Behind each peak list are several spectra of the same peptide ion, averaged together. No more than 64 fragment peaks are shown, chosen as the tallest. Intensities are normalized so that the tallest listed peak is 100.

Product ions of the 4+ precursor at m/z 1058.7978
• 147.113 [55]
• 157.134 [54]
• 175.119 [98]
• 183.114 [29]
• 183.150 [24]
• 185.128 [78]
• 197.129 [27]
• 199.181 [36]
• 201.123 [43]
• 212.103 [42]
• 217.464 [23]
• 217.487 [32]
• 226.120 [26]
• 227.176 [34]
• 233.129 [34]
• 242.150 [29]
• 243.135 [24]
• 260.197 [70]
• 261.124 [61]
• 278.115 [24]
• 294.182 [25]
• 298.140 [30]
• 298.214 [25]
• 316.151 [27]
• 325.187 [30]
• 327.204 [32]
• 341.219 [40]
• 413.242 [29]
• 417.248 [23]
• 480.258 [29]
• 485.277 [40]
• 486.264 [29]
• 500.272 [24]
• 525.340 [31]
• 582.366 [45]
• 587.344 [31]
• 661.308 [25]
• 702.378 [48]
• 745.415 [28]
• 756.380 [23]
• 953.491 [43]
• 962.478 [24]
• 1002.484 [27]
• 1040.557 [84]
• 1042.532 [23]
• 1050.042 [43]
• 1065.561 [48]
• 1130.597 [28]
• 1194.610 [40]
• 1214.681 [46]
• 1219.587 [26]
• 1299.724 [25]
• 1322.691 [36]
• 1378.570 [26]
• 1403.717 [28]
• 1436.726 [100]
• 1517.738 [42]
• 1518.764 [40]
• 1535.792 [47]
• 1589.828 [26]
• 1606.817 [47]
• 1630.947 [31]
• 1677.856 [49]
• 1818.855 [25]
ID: QQAQAQLPEAITQAVIGRPINFQGLGGDEAN[Deamidated]TQAQGILER, probability 45%; or QQAQAQLPEAITQAVIGRPIN[Deamidated]FQGLGGDEANTQAQGILER, probability 15%
The doubt is over which residue is modified.
Assignments (first sequence): 175.119 is y1; 294.182 is y5^2; 417.248 is y3; 587.344 is y5; 1065.561 is b10; 1130.597 is y10; 1518.764 is y29-H2O^2

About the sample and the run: This one is from Escherichia coli. Peptide fragmentation: HCD.